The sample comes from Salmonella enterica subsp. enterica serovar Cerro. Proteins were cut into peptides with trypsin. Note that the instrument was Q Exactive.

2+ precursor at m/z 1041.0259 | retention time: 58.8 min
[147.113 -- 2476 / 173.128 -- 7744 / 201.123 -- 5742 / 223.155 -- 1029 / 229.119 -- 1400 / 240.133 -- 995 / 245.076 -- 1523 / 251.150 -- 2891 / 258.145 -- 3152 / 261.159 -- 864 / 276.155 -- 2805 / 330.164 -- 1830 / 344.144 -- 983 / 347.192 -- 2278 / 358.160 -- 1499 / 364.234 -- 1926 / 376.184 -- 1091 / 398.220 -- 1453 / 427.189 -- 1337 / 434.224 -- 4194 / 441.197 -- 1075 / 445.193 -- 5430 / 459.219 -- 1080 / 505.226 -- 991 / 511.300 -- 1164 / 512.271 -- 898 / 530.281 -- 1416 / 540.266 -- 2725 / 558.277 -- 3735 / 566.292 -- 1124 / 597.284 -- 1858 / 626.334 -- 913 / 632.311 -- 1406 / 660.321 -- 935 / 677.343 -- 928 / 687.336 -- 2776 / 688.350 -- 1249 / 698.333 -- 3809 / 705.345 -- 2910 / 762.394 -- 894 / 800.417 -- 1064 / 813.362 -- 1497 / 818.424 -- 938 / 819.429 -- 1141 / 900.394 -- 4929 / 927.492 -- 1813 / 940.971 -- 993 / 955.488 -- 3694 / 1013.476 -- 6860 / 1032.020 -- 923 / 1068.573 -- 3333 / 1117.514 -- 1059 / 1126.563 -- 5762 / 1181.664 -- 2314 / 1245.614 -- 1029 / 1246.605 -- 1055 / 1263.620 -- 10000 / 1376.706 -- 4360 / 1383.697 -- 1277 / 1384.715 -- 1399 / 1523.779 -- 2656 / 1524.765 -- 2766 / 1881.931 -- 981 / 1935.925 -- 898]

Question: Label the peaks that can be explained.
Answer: [(147.113, "y1"), (173.128, "a2"), (201.123, "b2"), (223.155, "int IH-CO"), (229.119, "int VE"), (245.076, "int ED"), (251.150, "int IH"), (258.145, "y2-H2O"), (261.159, "int LF"), (276.155, "y2"), (330.164, "b3"), (344.144, "int VED"), (347.192, "y3"), (358.160, "int EDL"), (364.234, "int IHL"), (376.184, "int DLF"), (398.220, "int FIH"), (434.224, "y4"), (445.193, "b4"), (505.226, "int EDLF"), (511.300, "int LFIH"), (530.281, "a5"), (540.266, "b5-H2O"), (558.277, "b5"), (597.284, "y5"), (632.311, "y11^2"), (687.336, "b6-H2O"), (698.333, "y6"), (705.345, "b6"), (762.394, "y13^2"), (800.417, "b7-H2O"), (813.362, "y7"), (818.424, "b7"), (900.394, "y8"), (927.492, "a8"), (940.971, "y16^2"), (955.488, "b8"), (1013.476, "y9"), (1032.020, "p-H2O^2"), (1068.573, "b9"), (1126.563, "y10"), (1181.664, "b10"), (1245.614, "y11-H2O"), (1246.605, "y11-NH3"), (1263.620, "y11"), (1376.706, "y12"), (1523.779, "y13")]

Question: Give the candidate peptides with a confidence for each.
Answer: TVEDLFIHLLSDTYSAEK (99%)

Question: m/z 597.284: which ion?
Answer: m/z 597.284 is y5: the last 5 residues (YSAEK), charge 1+.

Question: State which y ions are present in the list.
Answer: y1, y2, y3, y4, y5, y6, y7, y8, y9, y10, y11, y12, y13 and y16.

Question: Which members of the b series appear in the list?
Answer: b2, b3, b4, b5, b6, b7, b8, b9 and b10.

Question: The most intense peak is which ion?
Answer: For m/z 1263.620, the assignment is y11: the last 11 residues (HLLSDTYSAEK), charge 1+.